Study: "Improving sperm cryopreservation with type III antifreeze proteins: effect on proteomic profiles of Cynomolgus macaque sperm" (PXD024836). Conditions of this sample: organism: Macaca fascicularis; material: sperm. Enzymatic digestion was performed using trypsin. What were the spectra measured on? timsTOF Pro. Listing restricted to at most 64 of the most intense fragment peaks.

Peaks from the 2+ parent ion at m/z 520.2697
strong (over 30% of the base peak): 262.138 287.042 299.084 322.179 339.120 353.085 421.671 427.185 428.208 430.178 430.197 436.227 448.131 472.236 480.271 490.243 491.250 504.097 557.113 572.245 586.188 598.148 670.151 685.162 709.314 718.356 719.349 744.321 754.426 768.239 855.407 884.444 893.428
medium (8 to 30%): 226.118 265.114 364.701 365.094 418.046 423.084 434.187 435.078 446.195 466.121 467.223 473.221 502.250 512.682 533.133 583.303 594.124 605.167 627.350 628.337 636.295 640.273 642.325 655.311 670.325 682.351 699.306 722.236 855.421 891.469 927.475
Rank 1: ALHLDEVDK (prob. 98%)
Mods: none
Chemical formula: C45H74N12O16
Precursor mass error: -9.3 ppm
Cleavages seen: 5 of 8
Cleavage: one end was not made by the enzyme
Residues the ladder does not order: A1-L2, L4-D5, E6-V7
Marked peaks:
262.138	y2
490.243	y4
718.356	y6
855.421	y7
428.208	y7++
322.179	b3
893.428	b8
472.236	y4-H2O
473.221	y4-NH3